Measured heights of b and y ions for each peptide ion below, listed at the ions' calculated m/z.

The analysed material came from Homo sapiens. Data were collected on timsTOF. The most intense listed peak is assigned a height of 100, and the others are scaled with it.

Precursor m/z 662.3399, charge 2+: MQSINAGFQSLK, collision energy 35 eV
260.106 54 b2
347.138 96 b3
460.222 42 b4
475.287 83 y4
679.377 46 y6
702.324 96 b7
750.414 100 y7
864.457 54 y8
977.541 32 y9
1064.573 43 y10

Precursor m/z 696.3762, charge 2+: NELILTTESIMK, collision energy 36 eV
244.093 49 b2
278.153 35 y2
357.177 100 b3
470.261 43 b4
478.269 65 y4
607.312 35 y5
708.360 32 y6
809.407 50 y7
922.491 64 y8
1035.575 33 y9
1148.660 27 y10

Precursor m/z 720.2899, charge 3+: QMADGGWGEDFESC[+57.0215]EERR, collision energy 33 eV
556.743 89 y8 2+
614.257 78 y9 2+
707.289 57 y11 2+
828.839 71 y13 2+
836.368 26 y6
857.350 100 y14 2+
914.863 59 y15 2+
950.382 51 y16 2+

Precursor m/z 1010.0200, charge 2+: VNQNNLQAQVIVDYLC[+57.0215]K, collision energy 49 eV
307.143 46 y2
342.177 39 b3
420.228 39 y3
456.220 33 b4
570.263 100 b5
583.291 90 y4
683.347 43 b6
698.318 92 y5
797.386 31 y6
811.406 46 b7
882.443 26 b8
910.470 60 y7
1009.539 15 y8
1010.501 53 b9
1109.570 49 b10
1137.597 40 y9
1208.634 24 y10
1336.693 53 y11

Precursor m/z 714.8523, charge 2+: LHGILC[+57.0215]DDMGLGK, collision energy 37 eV
251.150 100 b2
308.172 74 b3
317.218 90 y3
374.240 71 y4
421.256 71 b4
505.280 36 y5
534.340 78 b5
694.370 85 b6
735.334 28 y7
809.397 54 b7
924.424 26 b8
1008.449 47 y9
1112.486 51 b10
1121.533 76 y10
1178.554 78 y11
1225.570 72 b11

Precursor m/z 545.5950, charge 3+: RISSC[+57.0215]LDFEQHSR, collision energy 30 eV
444.257 17 b4
527.268 88 y4
604.287 100 b5
656.311 40 y5
717.371 33 b6
803.379 50 y6
832.398 27 b7
918.406 53 y7
1108.509 65 b9

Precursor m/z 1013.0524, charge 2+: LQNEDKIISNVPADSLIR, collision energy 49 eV
485.235 62 b4
488.319 36 y4
600.262 100 b5
771.436 35 y7
841.441 70 b7
870.504 54 y8
1071.579 64 y10
1422.759 19 b13

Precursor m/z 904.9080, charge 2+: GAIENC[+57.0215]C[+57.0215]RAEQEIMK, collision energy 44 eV
278.153 100 y2
520.280 86 y4
777.381 56 y6
1032.435 46 b9
1418.579 63 b12